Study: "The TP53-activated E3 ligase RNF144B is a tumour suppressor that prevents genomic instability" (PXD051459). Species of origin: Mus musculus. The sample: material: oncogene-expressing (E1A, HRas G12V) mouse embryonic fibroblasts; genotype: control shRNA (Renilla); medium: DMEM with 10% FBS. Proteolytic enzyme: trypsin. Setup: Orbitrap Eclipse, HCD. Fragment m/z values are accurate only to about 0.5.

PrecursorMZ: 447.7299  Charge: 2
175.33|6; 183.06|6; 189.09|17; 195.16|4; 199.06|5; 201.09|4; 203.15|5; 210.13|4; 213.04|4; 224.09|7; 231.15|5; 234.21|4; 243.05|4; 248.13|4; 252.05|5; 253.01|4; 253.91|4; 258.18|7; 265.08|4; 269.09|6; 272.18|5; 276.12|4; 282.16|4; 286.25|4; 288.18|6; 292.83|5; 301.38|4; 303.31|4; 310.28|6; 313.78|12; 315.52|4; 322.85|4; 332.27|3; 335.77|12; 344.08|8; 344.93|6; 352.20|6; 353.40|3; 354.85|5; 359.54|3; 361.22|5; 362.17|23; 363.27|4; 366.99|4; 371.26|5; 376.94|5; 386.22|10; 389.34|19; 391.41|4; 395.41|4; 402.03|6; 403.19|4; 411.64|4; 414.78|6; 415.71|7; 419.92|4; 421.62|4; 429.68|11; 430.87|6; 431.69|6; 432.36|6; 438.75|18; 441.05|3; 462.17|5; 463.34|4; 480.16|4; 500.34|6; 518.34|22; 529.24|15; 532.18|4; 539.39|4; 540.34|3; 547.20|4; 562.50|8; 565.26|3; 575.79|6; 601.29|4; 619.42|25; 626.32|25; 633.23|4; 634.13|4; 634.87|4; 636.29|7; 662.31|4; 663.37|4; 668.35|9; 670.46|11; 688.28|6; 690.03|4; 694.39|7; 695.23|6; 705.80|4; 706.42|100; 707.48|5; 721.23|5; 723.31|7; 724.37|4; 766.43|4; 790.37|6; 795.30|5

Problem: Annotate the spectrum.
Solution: 189.09 (b2), 248.13 (a3), 258.18 (b3-H2O), 276.12 (b3), 288.18 (y2), 371.26 (y3-H2O), 389.34 (y3), 438.75 (prec-H2O 2+), 500.34 (y4-H2O), 518.34 (y4), 619.42 (y5), 706.42 (y6), 707.48 (y6 13C)

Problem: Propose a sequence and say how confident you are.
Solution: STSTETLR
Conf.: near certain

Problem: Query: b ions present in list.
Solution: b2 and b3.

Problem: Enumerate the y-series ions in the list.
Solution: y2, y3, y4, y5 and y6.